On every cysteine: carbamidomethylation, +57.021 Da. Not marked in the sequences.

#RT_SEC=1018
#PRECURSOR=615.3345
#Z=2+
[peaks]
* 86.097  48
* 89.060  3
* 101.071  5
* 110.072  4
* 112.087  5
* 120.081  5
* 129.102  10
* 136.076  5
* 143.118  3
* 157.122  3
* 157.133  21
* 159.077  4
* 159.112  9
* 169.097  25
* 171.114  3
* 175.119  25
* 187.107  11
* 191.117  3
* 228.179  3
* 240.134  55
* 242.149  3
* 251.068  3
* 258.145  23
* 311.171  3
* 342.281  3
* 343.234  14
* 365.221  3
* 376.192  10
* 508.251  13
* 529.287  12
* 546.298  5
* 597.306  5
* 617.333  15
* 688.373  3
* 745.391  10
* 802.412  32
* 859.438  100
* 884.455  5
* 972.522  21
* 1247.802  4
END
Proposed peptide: VSAIGGGAAAVGGSR
Confidence: 0.99
PTMs: none; Elemental formula: C50H88N18O18; Calculated mass: 1228.6524 Da; Mass error: +1.7 ppm; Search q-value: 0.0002; Protein: Uncharacterized protein (MXAN_7418, Q1CVP9); Location: 345-359; Organism: Myxococcus xanthus; Order not shown by the fragments: V1-S2, A10-V11, G12-S14
Peak identities:
859.44  y11
240.13  b3-H2O
86.10  imm L/I
802.41  y10
175.12  y1
169.10  b2-H2O
258.15  b3
972.52  y12
617.33  y7
187.11  b2
376.19  y4
745.39  y9
159.11  a2
112.09  imm R-NH3
546.30  y6
159.08  internal-SA
143.12  internal-IG-CO
688.37  y8
171.11  internal-IG
242.15  internal-AIG

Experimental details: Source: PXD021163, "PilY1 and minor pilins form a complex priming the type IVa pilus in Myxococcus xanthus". The specimen is from Myxococcus xanthus DK 1622. Sample details: strain: DK1622 derivative. The proteins underwent trypsin digestion. Acquired on Q Exactive.